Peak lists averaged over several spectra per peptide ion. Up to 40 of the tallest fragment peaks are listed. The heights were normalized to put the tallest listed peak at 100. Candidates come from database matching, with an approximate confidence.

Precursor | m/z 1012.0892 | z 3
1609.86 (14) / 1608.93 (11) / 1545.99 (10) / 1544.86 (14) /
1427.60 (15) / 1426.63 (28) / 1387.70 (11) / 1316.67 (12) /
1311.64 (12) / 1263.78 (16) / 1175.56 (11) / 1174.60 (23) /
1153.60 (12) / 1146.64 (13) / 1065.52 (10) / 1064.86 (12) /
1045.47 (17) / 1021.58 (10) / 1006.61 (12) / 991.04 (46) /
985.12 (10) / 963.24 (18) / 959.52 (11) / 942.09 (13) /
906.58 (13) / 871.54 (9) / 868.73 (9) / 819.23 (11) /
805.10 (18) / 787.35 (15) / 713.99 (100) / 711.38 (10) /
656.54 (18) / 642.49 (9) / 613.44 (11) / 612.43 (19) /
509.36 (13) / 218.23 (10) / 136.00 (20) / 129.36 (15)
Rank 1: ARGEEEDEEEHDPEM(+15.99)TLDYYAYQAK
Probability correct: 0.90
Alternative assignments: n/a
Modifications: oxidation on M15
Formula: C128H184N32O52S
Theoretical neutral mass: 3033.2458 Da
Share of listed intensity explained: 62%
Order not fixed by the main ion series: A1-D7, P13-L17, Y22-Q23, A24-K25
Peak identities:
218.23 y2
509.36 y4
906.58 y7
1021.58 y8
1608.93 y13
805.10 y13^2
787.35 b7
1045.47 b9
1174.60 b10
1311.64 b11
656.54 b11^2
1426.63 b12
713.99 b12^2
1064.86 b18^2
1146.64 b19^2
819.23 b20^3
1263.78 b21^2
942.09 b16-18^2
136.00 imm. Y
1175.56 b10 iso1
1427.60 b12 iso1
1609.86 y13 iso1

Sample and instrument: Source organism: Zea mays. Peptides were fragmented with HCD. Fragment m/z values are accurate only to about 0.5.